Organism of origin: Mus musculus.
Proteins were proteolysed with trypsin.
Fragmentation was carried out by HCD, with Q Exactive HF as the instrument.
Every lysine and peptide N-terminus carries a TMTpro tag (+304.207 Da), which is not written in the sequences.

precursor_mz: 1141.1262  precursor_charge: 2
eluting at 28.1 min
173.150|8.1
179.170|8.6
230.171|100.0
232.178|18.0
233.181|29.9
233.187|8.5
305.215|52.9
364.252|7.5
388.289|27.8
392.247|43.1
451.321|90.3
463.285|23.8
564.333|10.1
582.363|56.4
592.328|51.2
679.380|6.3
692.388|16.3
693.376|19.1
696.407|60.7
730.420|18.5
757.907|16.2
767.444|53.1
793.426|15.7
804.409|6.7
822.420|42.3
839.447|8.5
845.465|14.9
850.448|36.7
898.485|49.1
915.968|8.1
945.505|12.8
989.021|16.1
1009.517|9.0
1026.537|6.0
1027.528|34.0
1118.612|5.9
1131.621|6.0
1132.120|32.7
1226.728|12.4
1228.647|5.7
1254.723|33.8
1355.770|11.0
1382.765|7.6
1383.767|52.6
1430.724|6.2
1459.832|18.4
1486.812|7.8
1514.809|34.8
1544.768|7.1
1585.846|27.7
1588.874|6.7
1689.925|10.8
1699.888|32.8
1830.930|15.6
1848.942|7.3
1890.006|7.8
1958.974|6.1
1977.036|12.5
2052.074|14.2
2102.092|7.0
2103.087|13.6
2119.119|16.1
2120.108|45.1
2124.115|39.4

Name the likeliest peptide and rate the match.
{"SAETEKEMANMK": "very high"}

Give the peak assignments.
m/z 451.321: y1
m/z 582.363: y2
m/z 696.407: y3
m/z 767.444: y4
m/z 898.485: y5
m/z 1027.528: y6
m/z 1459.832: y7
m/z 730.420: y7++
m/z 1588.874: y8
m/z 1689.925: y9
m/z 845.465: y9++
m/z 1890.006: y11
m/z 945.505: y11++
m/z 392.247: b1
m/z 463.285: b2
m/z 592.328: b3
m/z 693.376: b4
m/z 822.420: b5
m/z 1254.723: b6
m/z 1383.767: b7
m/z 692.388: b7++
m/z 1514.809: b8
m/z 757.907: b8++
m/z 1585.846: b9
m/z 793.426: b9++
m/z 1699.888: b10
m/z 850.448: b10++
m/z 1830.930: b11
m/z 915.968: b11++
m/z 679.380: y3-NH3
m/z 1009.517: y6-H2O
m/z 804.409: b5-H2O
m/z 364.252: a1
m/z 564.333: a3
m/z 1226.728: a6
m/z 1355.770: a7
m/z 1486.812: a8
m/z 1132.120: precursor-H2O++
m/z 305.215: whole tag